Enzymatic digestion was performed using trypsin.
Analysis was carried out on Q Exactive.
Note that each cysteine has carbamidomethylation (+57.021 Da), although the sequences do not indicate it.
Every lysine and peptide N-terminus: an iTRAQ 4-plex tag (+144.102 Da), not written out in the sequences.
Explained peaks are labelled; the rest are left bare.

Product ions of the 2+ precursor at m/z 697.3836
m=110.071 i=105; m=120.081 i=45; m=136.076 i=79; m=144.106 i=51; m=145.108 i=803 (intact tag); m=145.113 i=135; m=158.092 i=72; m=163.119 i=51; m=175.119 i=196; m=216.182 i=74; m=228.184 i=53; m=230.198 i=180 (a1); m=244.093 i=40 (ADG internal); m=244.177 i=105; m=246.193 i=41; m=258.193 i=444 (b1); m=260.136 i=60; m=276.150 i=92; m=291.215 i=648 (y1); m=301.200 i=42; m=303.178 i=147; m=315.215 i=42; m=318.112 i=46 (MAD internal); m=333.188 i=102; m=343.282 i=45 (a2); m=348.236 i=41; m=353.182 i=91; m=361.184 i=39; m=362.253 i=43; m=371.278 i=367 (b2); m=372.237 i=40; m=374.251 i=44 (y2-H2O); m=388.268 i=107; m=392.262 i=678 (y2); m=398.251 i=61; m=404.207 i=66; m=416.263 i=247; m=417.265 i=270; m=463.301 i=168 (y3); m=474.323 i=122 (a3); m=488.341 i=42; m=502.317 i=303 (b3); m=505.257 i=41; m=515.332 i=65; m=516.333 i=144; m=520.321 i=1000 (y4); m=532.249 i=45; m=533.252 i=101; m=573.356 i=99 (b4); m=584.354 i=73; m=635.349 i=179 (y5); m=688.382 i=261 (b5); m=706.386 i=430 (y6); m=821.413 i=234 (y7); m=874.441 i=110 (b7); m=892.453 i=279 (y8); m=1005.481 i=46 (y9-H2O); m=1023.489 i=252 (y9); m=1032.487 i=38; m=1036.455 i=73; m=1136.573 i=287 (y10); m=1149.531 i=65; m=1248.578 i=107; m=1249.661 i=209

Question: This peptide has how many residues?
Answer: The peptide is 11 residues long.

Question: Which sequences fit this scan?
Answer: ILMADADGATK
How sure: 99%
Also possible: -

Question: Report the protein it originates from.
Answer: Dolichyl-phosphate beta-glucosyltransferase (Alg5, Q9DB25), residues 159 to 169.